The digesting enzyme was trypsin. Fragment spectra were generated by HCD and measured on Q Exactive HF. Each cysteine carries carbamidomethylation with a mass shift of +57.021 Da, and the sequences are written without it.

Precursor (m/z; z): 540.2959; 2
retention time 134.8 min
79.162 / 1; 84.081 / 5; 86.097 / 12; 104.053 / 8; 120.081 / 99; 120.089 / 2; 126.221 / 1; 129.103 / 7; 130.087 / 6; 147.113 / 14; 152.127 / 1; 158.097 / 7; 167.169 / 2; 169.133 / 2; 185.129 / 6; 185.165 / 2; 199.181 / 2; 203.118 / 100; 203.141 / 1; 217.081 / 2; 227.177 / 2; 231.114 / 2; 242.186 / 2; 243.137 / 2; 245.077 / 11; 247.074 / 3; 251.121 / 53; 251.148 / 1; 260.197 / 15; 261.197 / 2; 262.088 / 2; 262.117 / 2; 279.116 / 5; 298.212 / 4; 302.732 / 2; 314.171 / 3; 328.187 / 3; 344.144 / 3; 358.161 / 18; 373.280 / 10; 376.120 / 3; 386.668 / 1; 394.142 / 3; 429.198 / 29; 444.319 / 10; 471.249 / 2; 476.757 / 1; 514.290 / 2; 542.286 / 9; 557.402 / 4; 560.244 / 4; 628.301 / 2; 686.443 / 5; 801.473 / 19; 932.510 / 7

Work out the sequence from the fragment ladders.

In neutral form, the 2+ precursor at m/z 540.2959 has a mass of 1078.577 Da.

y fragments, read from the C-terminus, starting with one water and one proton (19.018):
y1 147.113: +128.095 = K
y2 260.197: +113.084 = L/I
y3 373.280: +113.083 = L/I
y4 444.319: +71.039 = A
y5 557.402: +113.083 = L/I
y6 686.443: +129.041 = E
y7 801.473: +115.030 = D
y8 932.510: +131.037 = M
MH+ minus the last y ion: 147.07 = F

b ions in order from the N-terminus, measured from a proton (1.007):
b2 279.116: +278.109 = a gap, perhaps D + Y, or F + M
b3 394.142: +115.026 = D

Sequence matched: FMDEIALLK (theoretical mass 1078.573 Da). The masses do not tell L from I, so that choice is not read from the ladders.

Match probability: 0.99
Assignments:
  147.113 y1 +K
  260.197 y2 +L
  373.280 y3 +L
  444.319 y4 +A
  557.402 y5 +I
  686.443 y6 +E
  801.473 y7 +D
  932.510 y8 +M
  279.116 b2 +FM
  394.142 b3 +D
  129.103 y1-H2O
  130.087 y1-NH3
  242.186 y2-H2O
  251.121 a2
  185.129 int. IA
  199.181 int. LL-CO
  217.081 int. DE-CO
  227.177 int. LL
  245.077 int. DE
  247.074 int. MD
  298.212 int. IAL
  314.171 int. EIA
  358.161 int. DEI
  376.120 int. MDE
  429.198 int. DEIA
  84.081 K-NH3 immonium
  86.097 L/I immonium
  104.053 M immonium
  120.081 F immonium